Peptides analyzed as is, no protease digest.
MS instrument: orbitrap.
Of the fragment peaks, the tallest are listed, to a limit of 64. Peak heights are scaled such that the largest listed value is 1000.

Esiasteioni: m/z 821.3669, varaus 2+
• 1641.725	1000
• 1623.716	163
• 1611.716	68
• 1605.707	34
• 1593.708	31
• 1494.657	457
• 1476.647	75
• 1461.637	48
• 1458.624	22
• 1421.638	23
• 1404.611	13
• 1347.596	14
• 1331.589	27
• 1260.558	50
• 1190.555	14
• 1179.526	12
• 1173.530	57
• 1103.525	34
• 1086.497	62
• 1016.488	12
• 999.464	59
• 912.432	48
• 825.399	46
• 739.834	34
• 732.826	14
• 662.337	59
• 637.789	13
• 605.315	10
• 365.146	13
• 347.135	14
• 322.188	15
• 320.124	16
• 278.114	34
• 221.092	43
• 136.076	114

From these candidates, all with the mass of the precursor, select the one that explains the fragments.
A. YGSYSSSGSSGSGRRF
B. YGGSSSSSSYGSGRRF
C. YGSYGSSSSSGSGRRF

The answer is B.

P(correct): 99%
Annotation:
| m/z | ion |
|---|---|
| 1641.73 | precursor |
| 136.08 | imm. Y |
| 1476.65 | b15 |
| 1086.50 | y10-17 |
| 999.46 | y9-17 |
| 662.34 | y6-17 |
| 1173.53 | y11-17 |
| 1260.56 | y12-17 |
| 912.43 | y8-17 |
| 1461.64 | y15-17 |
| 825.40 | y7-17 |
| 221.09 | b2 |
| 1103.53 | y10 |
| 739.83 | y15^2 |
| 278.11 | b3 |
| 1421.64 | y14 |
| 1458.62 | b15-18 |
| 322.19 | y2 |
| 347.14 | b4-18 |
| 1190.56 | y11 |
| 1347.60 | y13-17 |
| 365.15 | b4 |
| 1404.61 | y14-17 |
| 1016.49 | y9 |
| 605.32 | y5-17 |